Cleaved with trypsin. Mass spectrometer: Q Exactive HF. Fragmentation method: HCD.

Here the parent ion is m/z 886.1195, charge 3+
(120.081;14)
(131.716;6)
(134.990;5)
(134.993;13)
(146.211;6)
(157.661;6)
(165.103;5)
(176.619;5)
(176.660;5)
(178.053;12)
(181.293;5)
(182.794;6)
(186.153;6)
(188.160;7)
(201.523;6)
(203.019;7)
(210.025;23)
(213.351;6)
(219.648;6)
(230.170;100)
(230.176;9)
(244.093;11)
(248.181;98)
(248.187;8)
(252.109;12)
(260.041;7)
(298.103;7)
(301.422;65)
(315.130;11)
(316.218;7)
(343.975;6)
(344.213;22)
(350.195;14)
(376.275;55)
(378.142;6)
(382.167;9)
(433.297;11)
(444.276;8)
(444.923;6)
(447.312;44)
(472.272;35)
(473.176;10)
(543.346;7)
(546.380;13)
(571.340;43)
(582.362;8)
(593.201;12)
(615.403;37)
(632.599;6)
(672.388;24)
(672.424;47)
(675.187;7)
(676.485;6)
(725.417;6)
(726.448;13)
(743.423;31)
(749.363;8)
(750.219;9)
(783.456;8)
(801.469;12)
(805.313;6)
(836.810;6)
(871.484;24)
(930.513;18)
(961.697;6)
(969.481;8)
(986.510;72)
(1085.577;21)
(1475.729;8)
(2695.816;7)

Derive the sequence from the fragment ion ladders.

The precursor at m/z 886.1195, charge 3+, has a neutral mass of 2655.337 Da.

y ladder as read from the C-terminus, with water plus a proton (19.018) as the base:
y1 376.275: +357.257 = K(+229.16)
y2 447.312: +71.037 = A
y4 615.403: +168.091 = a gap (could be A + P, in either order)
y5 672.424: +57.021 = G
y6 801.469: +129.045 = E
y7 930.513: +129.044 = E
From the last y ion to the intact peptide (MH+): 1725.83 = a gap, not read here

Series: b; read from: N-terminus; start: a proton (1.007):
b1 344.213: +343.206 = N with the terminal +229.16
b2 472.272: +128.059 = Q
b3 571.340: +99.068 = V
b4 672.388: +101.048 = T
b5 743.423: +71.035 = A
b6 871.484: +128.061 = Q
b7 986.510: +115.026 = D
b8 1085.577: +99.067 = V
b 1475.729: +390.152 = a gap, not read here

From b 1475.729, y 930.513 and the neutral mass: 251.11 = a gap (could be H + N, in either order)

That gives [TMT6plex]-NQVTAQDV[390.152][251.11]EEG[168.091]AK[TMT6plex]; these steps do not settle the rest.

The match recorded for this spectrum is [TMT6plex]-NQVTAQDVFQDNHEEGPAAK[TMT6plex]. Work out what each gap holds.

FQD weighs 390.154, for the gap of 390.152.
NH weighs 251.102, for the gap of 251.11.
PA weighs 168.090, for the gap of 168.091.
Total: 2655.329 Da calculated, 2655.337 Da from the precursor.

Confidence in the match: 99%
Peak identities: 376.275 is y1, 447.312 is y2, 615.403 is y4, 672.424 is y5, 801.469 is y6, 930.513 is y7, 344.213 is b1, 472.272 is b2, 571.340 is b3, 672.388 is b4, 743.423 is b5, 871.484 is b6, 986.510 is b7, 1085.577 is b8, 1475.729 is b11, 783.456 is y6-H2O, 725.417 is b5-H2O, 969.481 is b7-NH3, 316.218 is a1, 444.276 is a2, 543.346 is a3, 244.093 is int(QD), 252.109 is int(NH), 315.130 is int(AQD), 120.081 is imm. F, 230.170 is intact tag